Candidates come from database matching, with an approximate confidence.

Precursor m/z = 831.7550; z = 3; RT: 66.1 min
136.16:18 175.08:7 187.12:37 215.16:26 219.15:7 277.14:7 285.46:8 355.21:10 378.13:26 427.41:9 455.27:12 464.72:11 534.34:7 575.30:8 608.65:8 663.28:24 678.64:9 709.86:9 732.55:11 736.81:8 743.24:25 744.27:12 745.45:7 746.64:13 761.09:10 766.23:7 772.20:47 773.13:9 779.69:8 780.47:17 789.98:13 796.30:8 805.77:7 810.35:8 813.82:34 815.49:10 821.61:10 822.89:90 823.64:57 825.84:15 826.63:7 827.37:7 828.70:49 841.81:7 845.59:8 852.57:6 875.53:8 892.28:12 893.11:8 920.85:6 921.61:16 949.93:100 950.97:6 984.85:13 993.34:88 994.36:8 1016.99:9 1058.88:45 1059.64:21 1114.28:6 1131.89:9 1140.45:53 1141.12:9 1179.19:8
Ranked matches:
1) TLYMSGGQLGC[+57.0215]PIVFRGPNGAAAR	secure, 99%
Modifications: carbamidomethylation on C11
Formula: C108H173N33O31S2
Error: +0.6 ppm
Matched intensity: 50%
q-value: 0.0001
Fragment matches: 136.16 imm(Y); 175.08 y1; 187.12 a2; 215.16 b2; 378.13 b3; 663.28 y13^2; 743.24 y14^2; 772.20 y15^2; 810.35 a8; 825.84 prec-18^3; 828.70 y16^2; 852.57 y9-17; 892.28 y17^2; 920.85 y18^2; 949.93 y19^2; 993.34 y20^2; 1058.88 y21^2; 1140.45 y22^2

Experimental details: The analysed material came from Methylorubrum extorquens PA1. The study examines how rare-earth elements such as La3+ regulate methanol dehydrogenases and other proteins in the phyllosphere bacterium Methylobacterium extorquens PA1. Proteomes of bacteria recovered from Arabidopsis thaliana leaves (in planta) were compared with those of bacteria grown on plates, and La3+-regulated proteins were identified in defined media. The digesting enzyme was trypsin. Mass spectrometer Orbitrap Fusion, fragmentation HCD. MS2 resolution: low (0.5 m/z tolerance).